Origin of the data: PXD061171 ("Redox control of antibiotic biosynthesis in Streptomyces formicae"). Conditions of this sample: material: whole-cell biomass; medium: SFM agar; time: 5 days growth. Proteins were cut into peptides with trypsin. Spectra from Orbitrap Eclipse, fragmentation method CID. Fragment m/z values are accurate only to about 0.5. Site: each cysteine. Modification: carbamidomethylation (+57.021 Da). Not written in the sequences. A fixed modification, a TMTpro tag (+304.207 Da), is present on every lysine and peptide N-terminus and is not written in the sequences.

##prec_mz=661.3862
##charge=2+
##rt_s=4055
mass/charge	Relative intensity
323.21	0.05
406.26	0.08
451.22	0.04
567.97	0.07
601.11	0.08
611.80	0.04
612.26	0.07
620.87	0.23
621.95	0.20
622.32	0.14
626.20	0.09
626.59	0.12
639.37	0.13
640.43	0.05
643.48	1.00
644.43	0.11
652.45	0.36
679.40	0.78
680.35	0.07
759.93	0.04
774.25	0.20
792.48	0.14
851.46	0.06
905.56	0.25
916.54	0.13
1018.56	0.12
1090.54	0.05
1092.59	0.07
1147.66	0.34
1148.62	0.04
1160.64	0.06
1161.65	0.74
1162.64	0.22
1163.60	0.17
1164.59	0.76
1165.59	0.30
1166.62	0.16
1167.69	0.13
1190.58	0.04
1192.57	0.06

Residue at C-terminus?
Residue: arginine (R).

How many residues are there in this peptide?
9 residues long.

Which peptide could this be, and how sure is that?
TGTDLLLER
Estimated probability: 99%
Alternatives: nothing close

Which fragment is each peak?
y5 643.48
y8 916.54
b1 406.26
b4 679.40
b5 792.48
b6 905.56
b7 1018.56
b8 1147.66
prec-H2O++ 652.45
y5 M+1 644.43
b4 M+1 680.35
b8 M+1 1148.62

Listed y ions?
y5 and y8.